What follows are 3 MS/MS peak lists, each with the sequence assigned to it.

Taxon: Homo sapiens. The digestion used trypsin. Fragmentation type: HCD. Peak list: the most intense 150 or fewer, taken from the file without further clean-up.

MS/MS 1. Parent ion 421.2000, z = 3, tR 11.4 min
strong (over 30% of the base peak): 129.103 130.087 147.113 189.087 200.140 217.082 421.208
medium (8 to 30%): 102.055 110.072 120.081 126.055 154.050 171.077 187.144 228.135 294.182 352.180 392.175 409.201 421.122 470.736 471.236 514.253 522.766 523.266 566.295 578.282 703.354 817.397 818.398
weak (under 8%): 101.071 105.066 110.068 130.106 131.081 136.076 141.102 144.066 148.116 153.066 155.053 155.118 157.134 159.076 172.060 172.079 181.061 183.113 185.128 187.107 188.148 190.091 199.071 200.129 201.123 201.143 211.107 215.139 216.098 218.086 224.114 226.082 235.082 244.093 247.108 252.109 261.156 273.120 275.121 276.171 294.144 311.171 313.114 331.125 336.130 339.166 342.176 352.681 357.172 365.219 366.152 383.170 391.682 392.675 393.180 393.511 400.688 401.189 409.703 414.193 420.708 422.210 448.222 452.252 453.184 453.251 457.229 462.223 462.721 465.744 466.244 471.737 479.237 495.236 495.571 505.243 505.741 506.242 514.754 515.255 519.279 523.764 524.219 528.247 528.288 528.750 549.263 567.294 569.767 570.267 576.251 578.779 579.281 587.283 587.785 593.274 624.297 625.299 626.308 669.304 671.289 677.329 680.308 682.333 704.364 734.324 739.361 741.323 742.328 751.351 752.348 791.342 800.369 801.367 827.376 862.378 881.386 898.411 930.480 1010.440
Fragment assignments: y1 +K = 147.113; y2 +F = 294.182; y3 +A = 365.219; y3²⁺ = 183.113; y4 +S = 452.252; y5 +N = 566.295; y6 +H = 703.354; y6²⁺ = 352.180; y7 +N = 817.397; y7²⁺ = 409.201; y8 +I = 930.480; y8²⁺ = 465.744; y9²⁺ +N = 522.766; y10²⁺ +E = 587.283; b2 +SE = 217.082; b3 +N = 331.125; y1-H2O = 129.103; y1-NH3 = 130.087; y2-H2O = 276.171; y5-NH3 = 549.263; y7-NH3 = 800.369; y7-NH3²⁺ = 400.688; y8-NH3²⁺ = 457.229; y9-NH3²⁺ = 514.253; y10-H2O²⁺ = 578.282; b2-H2O = 199.071; b3-H2O = 313.114; b7-H2O = 791.342; a2 = 189.087; SA-CO internal = 131.081; SA internal = 159.076; NI-CO internal = 200.140; EN-CO internal = 216.098; NH-CO internal = 224.114; EN-H2O internal = 226.082; NI internal = 228.135; EN internal = 244.093; NH internal = 252.109; NSA internal = 273.120; NIN internal = 342.176; NHN internal = 366.152; NHNS internal = 453.184; NINH internal = 479.237; imm. E = 102.055; imm. H = 110.072; imm. F = 120.081; y1-H2O+i = 130.106; y1+i = 148.116; a2+i = 190.091; NI-CO internal+i = 201.143; b2+i = 218.086; y6²⁺+i = 352.681; y7-NH3²⁺+i = 401.189; y7²⁺+i = 409.703; y4+i = 453.251; y8²⁺+i = 466.244; y9-NH3²⁺+i = 514.754; y9-NH3²⁺+2i = 515.255; y9²⁺+i = 523.266; y9²⁺+2i = 523.764; y5+i = 567.294; y10-H2O²⁺+i = 578.779; y10-H2O²⁺+2i = 579.281; y10²⁺+i = 587.785; y7-NH3+i = 801.367; y7+i = 818.398
Candidates:
1. SENINHNSAFK as its M+1 isotope - 90%
Modifications: none; Explained intensity: 61%; Bonds covered: 10 of 10; Order not shown by the fragments: none

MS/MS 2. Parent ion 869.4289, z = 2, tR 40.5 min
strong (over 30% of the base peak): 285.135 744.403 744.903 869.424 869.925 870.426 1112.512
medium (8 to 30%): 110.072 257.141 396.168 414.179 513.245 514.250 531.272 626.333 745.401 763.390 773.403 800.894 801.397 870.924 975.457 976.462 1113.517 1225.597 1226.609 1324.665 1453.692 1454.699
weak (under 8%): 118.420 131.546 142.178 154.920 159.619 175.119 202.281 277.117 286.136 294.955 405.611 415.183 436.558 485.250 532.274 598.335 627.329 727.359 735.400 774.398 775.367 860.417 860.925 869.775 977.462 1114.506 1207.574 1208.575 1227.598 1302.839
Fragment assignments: y1 +R = 175.119; y4 +PQM = 531.272; y6 +LE = 773.403; y8 +SD = 975.457; y9 +H = 1112.512; y10 +L = 1225.597; y11 +V = 1324.665; y12 +E = 1453.692; y12²⁺ = 727.359; y13²⁺ +F = 800.894; b2 +HF = 285.135; b3 +E = 414.179; b4 +V = 513.245; b5 +L = 626.333; b6 +H = 763.390; b10 = 1207.574; b3-H2O = 396.168; a2 = 257.141; a4 = 485.250; a5 = 598.335; precursor-H2O²⁺ = 860.417; precursor²⁺ = 869.424; FE internal = 277.117; imm. H = 110.072; b2+i = 286.136; b3+i = 415.183; b4+i = 514.250; y4+i = 532.274; y13²⁺+i = 801.397; precursor-H2O²⁺+i = 860.925; precursor²⁺+i = 869.925; precursor²⁺+2i = 870.426; precursor²⁺+3i = 870.924; y8+i = 976.462; y8+2i = 977.462; y9+i = 1113.517; b10+i = 1208.575; y10+i = 1226.609; y12+i = 1454.699
Candidates:
1. HFEVLHSDLEPQMR - 99%
Modifications: none; Explained intensity: 79%; Bonds covered: 9 of 13; Order not shown by the fragments: S7-D8, L9-E10, P11-M13

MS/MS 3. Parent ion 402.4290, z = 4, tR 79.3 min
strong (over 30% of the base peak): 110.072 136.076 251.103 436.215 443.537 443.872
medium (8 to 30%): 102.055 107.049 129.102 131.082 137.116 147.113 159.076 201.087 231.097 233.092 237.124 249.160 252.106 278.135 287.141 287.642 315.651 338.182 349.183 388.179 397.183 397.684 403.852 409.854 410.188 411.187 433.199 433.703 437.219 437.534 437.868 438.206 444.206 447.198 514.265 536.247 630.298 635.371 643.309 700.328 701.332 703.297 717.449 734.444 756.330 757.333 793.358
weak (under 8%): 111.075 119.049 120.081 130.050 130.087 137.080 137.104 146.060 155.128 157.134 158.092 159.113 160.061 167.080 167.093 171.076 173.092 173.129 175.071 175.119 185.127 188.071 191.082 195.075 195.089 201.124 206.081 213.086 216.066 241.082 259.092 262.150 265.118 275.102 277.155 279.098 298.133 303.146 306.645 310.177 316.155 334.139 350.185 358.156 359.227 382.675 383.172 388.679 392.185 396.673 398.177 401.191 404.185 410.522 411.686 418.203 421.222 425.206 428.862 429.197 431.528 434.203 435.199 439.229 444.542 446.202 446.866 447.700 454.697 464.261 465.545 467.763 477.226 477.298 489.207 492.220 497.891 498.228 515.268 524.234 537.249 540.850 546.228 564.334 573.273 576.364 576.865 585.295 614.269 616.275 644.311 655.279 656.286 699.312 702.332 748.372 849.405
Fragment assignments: y1 +R = 175.119; y2 +S = 262.150; y3 +S = 349.183; y4 +S = 436.215; y5 +H = 573.273; y5²⁺ = 287.141; y6 +G = 630.298; y6²⁺ = 315.651; y7 +Y = 793.358; y7²⁺ = 397.183; y8²⁺ +D = 454.697; y10³⁺ +YR = 409.854; y11³⁺ +T = 443.537; y12³⁺ +Y = 497.891; b2 +DY = 279.098; b5 +TYR = 699.312; b7²⁺ +DY = 489.207; y1-NH3 = 158.092; y4-H2O = 418.203; y5-H2O²⁺ = 278.135; y6-H2O²⁺ = 306.645; y7-H2O²⁺ = 388.179; y9-NH3²⁺ = 524.234; a2 = 251.103; GH-CO internal = 167.093; SS internal = 175.071; GH internal = 195.089; YT-CO internal = 237.124; YT internal = 265.118; TYR internal = 421.222; YRD internal = 435.199; RDYG internal = 492.220; TYRD internal = 536.247; imm. H = 110.072; imm. Y = 136.076; imm. H+i = 111.075; imm. Y+i = 137.080; a2+i = 252.106; y5²⁺+i = 287.642; y6²⁺+i = 316.155; y3+i = 350.185; y7-H2O²⁺+i = 388.679; y7²⁺+i = 397.684; y10³⁺+i = 410.188; y10³⁺+2i = 410.522; y4+i = 437.219; y11³⁺+i = 443.872; y11³⁺+2i = 444.206; y11³⁺+3i = 444.542; y12³⁺+i = 498.228; TYRD internal+i = 537.249
Candidates:
1. DYTYRDYGHSSSR - 99%
Modifications: none; Explained intensity: 53%; Bonds covered: 11 of 12; Order not shown by the fragments: Y4-R5